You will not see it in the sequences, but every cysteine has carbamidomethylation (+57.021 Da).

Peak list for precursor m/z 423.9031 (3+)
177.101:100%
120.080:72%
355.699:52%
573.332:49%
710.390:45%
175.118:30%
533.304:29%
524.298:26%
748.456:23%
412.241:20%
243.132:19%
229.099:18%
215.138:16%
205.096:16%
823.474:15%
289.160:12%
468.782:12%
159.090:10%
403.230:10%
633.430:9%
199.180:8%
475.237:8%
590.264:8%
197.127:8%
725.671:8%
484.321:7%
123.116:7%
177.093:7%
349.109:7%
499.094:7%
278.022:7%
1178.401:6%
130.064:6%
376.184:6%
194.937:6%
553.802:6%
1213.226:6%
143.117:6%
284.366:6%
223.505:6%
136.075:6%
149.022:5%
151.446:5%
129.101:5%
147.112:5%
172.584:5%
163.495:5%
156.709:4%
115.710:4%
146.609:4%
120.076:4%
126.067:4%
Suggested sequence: GFEIIHGLLDR
Assignment confidence: very strong
Runners-up: -
Theoretical neutral mass: 1268.6877 Da
Precursor mass error: -0.2 ppm
Explained intensity: 66%
Organism: Homo sapiens
Cleavage: one end was not made by the enzyme
Order not fixed by the main ion series: G1-F2, G7-L8, L9-D10
Peak annotations: 177.101 (a2); 120.080 (immonium F); 355.699 (y6²⁺); 573.332 (y5); 710.390 (y6); 175.118 (y1); 533.304 (y9²⁺); 524.298 (y9-H2O²⁺); 412.241 (y7²⁺); 243.132 (internal-EI); 215.138 (internal-EI-CO); 205.096 (b2); 823.474 (y7); 468.782 (y8²⁺); 403.230 (y3)

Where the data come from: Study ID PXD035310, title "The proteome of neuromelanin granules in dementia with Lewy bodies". The specimen is from Homo sapiens. enzyme=trypsin. Fragmentation was carried out by HCD, with Orbitrap Fusion Lumos as the instrument.